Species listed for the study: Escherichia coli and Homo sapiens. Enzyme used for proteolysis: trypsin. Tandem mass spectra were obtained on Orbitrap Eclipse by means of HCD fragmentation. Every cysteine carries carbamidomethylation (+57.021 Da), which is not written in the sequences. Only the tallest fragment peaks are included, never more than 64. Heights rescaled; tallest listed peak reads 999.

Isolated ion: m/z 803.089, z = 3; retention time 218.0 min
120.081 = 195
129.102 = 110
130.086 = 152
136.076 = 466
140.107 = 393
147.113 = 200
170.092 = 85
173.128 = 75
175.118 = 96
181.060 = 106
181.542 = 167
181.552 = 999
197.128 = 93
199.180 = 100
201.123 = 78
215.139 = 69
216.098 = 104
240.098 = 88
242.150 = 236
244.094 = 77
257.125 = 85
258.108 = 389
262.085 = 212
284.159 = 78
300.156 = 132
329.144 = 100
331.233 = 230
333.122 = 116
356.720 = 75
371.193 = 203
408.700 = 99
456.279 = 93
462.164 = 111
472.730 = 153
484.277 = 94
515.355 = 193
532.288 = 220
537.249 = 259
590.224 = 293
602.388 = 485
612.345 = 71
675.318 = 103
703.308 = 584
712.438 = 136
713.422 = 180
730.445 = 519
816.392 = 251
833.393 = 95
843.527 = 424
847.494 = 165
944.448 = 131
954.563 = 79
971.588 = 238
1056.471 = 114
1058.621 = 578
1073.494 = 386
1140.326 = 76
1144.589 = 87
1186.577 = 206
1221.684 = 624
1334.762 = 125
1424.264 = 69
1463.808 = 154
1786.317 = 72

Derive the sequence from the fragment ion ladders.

Given a precursor m/z of 803.089 and a charge of 3+, the neutral mass equals 2406.245 Da.

The y series goes from the C-terminus, and its starting value is water plus a proton (19.018):
y1 147.113: +128.095 = K
y? 331.233: +184.120 = a gap that may be A + L/I (this step gives no order)
y? 515.355: +184.122 = a gap that may be A + L/I (this step gives no order)
y? 602.388: +87.033 = S
y? 730.445: +128.057 = Q
y? 843.527: +113.082 = L/I
y? 971.588: +128.061 = Q
y? 1058.621: +87.033 = S
y? 1221.684: +163.063 = Y
y? 1334.762: +113.078 = L/I
y? 1463.808: +129.046 = E
Difference between MH+ and the last y ion: 943.44 = a gap of unknown composition

We read the b series from the N-terminus, starting from a proton (1.007):
b2 262.085: +261.078 = a gap that may be C(+57.02) + T, or M(+15.99) + N (this step gives no order)
b3 333.122: +71.037 = A
b4 462.164: +129.042 = E
b5 590.224: +128.060 = Q
b6 703.308: +113.084 = L/I
b7 816.392: +113.084 = L/I
b8 944.448: +128.056 = Q
b9 1073.494: +129.046 = E
b10 1186.577: +113.083 = L/I

So far the sequence reads [gap 261.078]AEQLLQELYSQLQS[gap 184.122][gap 184.120]K, with masses in place of the unread parts. I and L are not distinguished.

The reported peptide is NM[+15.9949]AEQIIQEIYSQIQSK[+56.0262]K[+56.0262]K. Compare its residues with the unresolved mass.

NM[+15.9949] accounts for the 261.078 gap (calc. 261.078).
K[+56.0262] accounts for the 184.122 gap (calc. 184.121).
K[+56.0262] accounts for the 184.120 gap (calc. 184.121).
Peptide mass: 2406.246 Da (calculated).

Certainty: 0.90
Explained peaks: 1221.68 = y9 | 703.31 = b6 | 1058.62 = y8 | 730.45 = y5 | 602.39 = y4 | 136.08 = immonium Y | 843.53 = y6 | 258.11 = internal-EQ | 1073.49 = b9 | 590.22 = b5 | 816.39 = b7 | 971.59 = y7 | 242.15 = internal-QI | 331.23 = y2 | 262.09 = b2 | 1186.58 = b10 | 371.19 = internal-EQI | 147.11 = y1 | 515.36 = y3 | 713.42 = y5-NH3 | 1463.81 = y11 | 130.09 = y1-NH3 | 712.44 = y5-H2O | 944.45 = b8 | 1334.76 = y10 | 333.12 = b3 | 1056.47 = b9-NH3 | 462.16 = b4 | 129.10 = y1-H2O | 216.10 = internal-SQ | 329.14 = internal-AEQ | 484.28 = internal-EQII | 456.28 = internal-SK[+56.0262]K[+56.0262] | 240.10 = internal-EQ-H2O | 954.56 = y7-NH3 | 356.72 = y5-H2O(2+)